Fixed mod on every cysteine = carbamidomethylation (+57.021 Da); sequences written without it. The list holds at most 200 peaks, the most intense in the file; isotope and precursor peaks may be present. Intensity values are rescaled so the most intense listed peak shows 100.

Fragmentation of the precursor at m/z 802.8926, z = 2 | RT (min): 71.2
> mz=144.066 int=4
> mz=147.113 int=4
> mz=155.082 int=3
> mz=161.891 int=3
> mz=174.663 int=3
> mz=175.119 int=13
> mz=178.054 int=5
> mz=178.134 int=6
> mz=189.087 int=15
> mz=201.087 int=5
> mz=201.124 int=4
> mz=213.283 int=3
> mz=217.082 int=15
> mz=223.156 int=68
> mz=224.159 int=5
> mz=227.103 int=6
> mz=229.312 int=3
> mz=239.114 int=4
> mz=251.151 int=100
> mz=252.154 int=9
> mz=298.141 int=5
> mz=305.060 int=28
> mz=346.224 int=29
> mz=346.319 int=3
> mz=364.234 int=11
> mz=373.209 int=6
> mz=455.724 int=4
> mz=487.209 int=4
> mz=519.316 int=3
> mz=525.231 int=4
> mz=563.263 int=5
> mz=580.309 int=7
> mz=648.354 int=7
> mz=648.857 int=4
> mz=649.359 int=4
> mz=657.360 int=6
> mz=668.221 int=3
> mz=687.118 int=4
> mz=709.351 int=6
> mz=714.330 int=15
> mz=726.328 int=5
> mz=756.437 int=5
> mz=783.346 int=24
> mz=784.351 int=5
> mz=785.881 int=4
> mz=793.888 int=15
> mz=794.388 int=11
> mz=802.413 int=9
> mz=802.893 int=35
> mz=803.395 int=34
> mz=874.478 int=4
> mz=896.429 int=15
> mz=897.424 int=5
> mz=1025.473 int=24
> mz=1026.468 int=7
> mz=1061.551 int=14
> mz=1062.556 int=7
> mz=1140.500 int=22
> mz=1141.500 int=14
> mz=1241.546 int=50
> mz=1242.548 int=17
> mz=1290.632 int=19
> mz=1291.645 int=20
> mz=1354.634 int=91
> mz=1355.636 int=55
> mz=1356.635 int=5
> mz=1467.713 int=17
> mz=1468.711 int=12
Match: HLLTDELGYVCER 0.99
Formula: C69H109N19O23S; Calculated mass: 1603.7664 Da; Error: +2.6 ppm; Backbone bonds with an ion: 10 of 12; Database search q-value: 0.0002; Observed mass: 1603.771 Da
Labelled peaks: 251.15 -> b2; 1354.63 -> y11; 223.16 -> a2; 1355.64 -> y11 isotope; 1241.55 -> y10; 802.89 -> prec^2+; 803.40 -> prec^2+ isotope; 346.22 -> b3-H2O; 1025.47 -> y8; 783.35 -> y6; 1140.50 -> y9; 1242.55 -> y10 isotope; 1467.71 -> y12; 896.43 -> y7; 217.08 -> internal-TD; 793.89 -> prec-H2O^2+; 189.09 -> internal-TD-CO; 1141.50 -> y9 isotope; 175.12 -> y1; 1468.71 -> y12 isotope; 794.39 -> prec-H2O^2+ isotope; 364.23 -> b3; 252.15 -> b2 isotope; 580.31 -> b5; 1026.47 -> y8 isotope; 709.35 -> b6; 726.33 -> y5; 224.16 -> a2 isotope; 784.35 -> y6 isotope; 563.26 -> y4; 1356.64 -> y11 2nd isotope

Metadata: Species of origin: Mus musculus. Recorded for this sample: material: cerebrospinal fluid. Enzyme used for proteolysis: trypsin. Note that the data were acquired on Q Exactive HF with HCD fragmentation.